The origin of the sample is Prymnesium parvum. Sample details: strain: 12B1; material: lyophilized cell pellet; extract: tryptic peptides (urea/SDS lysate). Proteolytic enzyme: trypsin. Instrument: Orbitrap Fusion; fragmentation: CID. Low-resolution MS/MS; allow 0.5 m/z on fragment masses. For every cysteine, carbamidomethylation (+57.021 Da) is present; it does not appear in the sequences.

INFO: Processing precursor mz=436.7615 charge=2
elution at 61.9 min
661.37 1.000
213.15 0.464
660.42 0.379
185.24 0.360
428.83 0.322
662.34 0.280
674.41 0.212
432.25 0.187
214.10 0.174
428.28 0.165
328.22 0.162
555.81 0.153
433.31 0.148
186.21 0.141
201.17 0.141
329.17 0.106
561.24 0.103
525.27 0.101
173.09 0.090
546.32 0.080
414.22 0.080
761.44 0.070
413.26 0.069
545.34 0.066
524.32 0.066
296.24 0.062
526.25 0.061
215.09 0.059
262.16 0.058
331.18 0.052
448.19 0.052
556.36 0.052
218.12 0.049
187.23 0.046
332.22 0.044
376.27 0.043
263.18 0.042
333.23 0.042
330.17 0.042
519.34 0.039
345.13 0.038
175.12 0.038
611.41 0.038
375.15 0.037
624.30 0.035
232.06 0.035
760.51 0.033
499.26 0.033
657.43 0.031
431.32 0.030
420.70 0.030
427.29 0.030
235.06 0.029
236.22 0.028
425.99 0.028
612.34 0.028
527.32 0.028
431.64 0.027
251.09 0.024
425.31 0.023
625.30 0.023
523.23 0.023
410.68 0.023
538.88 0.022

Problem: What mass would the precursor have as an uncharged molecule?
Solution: 871.508 Da, calculated as (m/z − 1.00728) × 2.

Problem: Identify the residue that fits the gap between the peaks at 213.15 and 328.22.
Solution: A gap of 115.07 fits aspartate (D), residue mass 115.03.

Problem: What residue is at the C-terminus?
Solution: The residue is arginine (R).

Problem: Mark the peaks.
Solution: 175.12 = y(1) | 185.24 = a(2) | 213.15 = b(2) | 262.16 = y(2) | 328.22 = b(3) | 375.15 = y(3) | 414.22 = y(4)-H2O | 432.25 = y(4) | 545.34 = y(5) | 611.41 = b(6) | 660.42 = y(6)

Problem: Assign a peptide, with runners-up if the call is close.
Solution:
1. IVDLGLSR (confidence 99%)

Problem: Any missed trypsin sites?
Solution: It has none.

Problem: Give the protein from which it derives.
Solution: Protein kinase domain-containing protein (AB1Y20_010448, A0AB34INQ3), residues 235 to 242.

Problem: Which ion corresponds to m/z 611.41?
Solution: For m/z 611.41, the assignment is b(6): the first 6 residues (IVDLGL), charge 1+.

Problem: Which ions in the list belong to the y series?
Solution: y1, y2, y3, y4, y5 and y6.